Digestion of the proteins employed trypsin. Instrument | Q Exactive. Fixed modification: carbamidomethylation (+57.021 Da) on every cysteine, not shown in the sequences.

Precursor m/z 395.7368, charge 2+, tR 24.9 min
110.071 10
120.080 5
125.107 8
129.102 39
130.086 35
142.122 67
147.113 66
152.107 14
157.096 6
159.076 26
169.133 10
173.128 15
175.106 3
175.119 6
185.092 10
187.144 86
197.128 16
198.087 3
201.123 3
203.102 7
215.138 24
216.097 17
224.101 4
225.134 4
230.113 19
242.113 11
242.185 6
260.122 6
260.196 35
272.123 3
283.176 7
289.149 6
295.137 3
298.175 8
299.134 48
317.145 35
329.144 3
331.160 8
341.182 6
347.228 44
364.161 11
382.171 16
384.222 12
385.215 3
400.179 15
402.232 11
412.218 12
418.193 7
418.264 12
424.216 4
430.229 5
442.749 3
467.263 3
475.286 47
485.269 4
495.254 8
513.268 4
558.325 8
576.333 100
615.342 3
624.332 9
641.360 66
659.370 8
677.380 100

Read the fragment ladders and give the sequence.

The precursor, m/z 395.7368 with charge state 2+, has neutral mass 789.459 Da.

Starting from water plus a proton (19.018), the y series reads from the C-terminus:
y1 147.113: +128.095 = K
y2 260.196: +113.083 = L/I
y3 347.228: +87.032 = S
y4 418.264: +71.036 = A
y5 475.286: +57.022 = G
y6 576.333: +101.047 = T
y7 677.380: +101.047 = T
Subtract the last y ion from the whole peptide (MH+): 113.09 = L/I

The match is the peptide ITTGASIK. Its calculated mass is 789.460 Da. Note that the steps do not separate L from I.

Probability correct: 0.99
Assignments: 677.380 = y7, 576.333 = y6, 187.144 = a2, 147.113 = y1, 475.286 = y5, 347.228 = y3, 129.102 = y1-H2O, 130.086 = y1-NH3, 260.196 = y2, 317.145 = int(TGAS), 159.076 = int(TG), 215.138 = b2, 230.113 = int(TGA), 216.097 = int(GAS), 197.128 = b2-H2O, 418.264 = y4, 242.113 = int(TTG-H2O), 185.092 = int(TT-H2O), 331.160 = int(TTGA), 298.175 = b3-H2O, 558.325 = y6-H2O, 659.370 = y7-H2O, 203.102 = int(TT), 260.122 = int(TTG), 242.185 = y2-H2O, 513.268 = b6-H2O, 175.106 = int(TT-CO), 198.087 = int(GAS-H2O), 201.123 = y4-NH3++